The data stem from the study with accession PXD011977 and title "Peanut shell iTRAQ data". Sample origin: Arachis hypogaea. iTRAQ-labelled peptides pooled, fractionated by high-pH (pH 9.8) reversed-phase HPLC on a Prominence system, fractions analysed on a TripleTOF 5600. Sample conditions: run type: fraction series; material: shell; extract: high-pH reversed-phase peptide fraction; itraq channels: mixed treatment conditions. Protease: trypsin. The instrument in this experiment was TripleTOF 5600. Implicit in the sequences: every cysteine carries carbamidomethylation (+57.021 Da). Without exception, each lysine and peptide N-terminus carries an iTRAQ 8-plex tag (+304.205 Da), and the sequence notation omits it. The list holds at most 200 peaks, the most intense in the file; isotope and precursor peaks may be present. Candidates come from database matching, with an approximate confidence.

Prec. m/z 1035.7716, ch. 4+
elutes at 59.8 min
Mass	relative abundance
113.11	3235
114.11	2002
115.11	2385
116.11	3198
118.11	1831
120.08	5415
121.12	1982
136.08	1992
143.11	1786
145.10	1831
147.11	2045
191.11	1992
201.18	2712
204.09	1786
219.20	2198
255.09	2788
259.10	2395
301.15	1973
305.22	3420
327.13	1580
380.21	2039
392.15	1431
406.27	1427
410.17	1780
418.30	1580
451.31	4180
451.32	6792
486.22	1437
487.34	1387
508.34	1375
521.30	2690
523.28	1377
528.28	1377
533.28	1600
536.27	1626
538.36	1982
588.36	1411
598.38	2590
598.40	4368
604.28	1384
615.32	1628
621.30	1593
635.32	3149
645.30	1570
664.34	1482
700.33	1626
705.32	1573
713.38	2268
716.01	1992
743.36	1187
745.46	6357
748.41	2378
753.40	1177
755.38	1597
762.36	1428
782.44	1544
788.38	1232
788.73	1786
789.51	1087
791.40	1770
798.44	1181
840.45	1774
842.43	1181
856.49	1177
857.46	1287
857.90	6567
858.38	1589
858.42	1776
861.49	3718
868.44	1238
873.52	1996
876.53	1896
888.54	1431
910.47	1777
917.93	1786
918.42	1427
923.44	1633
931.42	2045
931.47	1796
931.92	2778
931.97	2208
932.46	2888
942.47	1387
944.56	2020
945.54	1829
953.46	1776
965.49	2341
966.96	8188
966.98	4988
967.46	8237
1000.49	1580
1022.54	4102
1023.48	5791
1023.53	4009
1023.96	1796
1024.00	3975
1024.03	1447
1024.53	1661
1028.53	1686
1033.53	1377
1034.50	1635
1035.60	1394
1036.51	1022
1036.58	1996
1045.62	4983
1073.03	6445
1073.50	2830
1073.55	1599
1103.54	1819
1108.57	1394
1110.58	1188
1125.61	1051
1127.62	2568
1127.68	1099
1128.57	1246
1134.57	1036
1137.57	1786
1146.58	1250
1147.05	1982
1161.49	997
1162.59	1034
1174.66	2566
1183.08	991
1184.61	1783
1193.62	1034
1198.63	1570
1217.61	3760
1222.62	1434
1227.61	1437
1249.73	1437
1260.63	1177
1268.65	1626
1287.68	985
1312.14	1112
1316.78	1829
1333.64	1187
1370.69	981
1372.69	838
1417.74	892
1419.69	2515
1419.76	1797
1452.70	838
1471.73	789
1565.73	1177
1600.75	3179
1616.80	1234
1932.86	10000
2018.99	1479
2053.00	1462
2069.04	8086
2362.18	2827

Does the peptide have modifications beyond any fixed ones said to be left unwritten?
Modifications to report: none.

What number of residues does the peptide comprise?
32 residues in total.

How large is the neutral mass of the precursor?
The m/z less the proton mass (1.00728), all multiplied by 4, is 4139.057 Da.

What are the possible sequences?
TDNLLEHGGEDDNFAIVFAAMGVNMETAQFFK, probability 99%

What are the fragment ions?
{"1932.86": "b15", "967.46": "b15++ isotope", "966.96": "b15++", "451.32": "y1", "857.90": "b13++", "1073.03": "b17++", "745.46": "y3", "1023.48": "b16++", "1045.62": "y6", "1217.61": "b20++", "861.49": "b5", "113.11": "tag reporter", "116.11": "tag reporter", "1600.75": "b12", "635.32": "b3", "931.92": "b14++ isotope", "521.30": "b2", "598.38": "y2", "1127.62": "b7", "1174.66": "y7", "115.11": "tag reporter", "748.41": "b4", "931.42": "b14++", "944.56": "y5", "114.11": "tag reporter", "873.52": "y4", "121.12": "tag reporter", "301.15": "internal TAQ", "118.11": "tag reporter", "1419.76": "y9", "1137.57": "b18-H2O++", "1184.61": "b8", "406.27": "b1", "1146.58": "b18++", "1110.58": "b7-NH3", "743.36": "b11++", "856.49": "y4-NH3", "1287.68": "y8-H2O", "1370.69": "b10"}

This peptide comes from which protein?
Vacuolar proton pump subunit B (Ahy_A09g041904, A0A445BE58), residues 192 to 223; the same sequence is also encoded elsewhere (other genes: 1).

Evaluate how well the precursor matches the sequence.
By calculation the m/z is 1035.7630, which means an error of +8.3 ppm.

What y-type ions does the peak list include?
y1, y2, y3, y4, y5, y6, y7 and y9.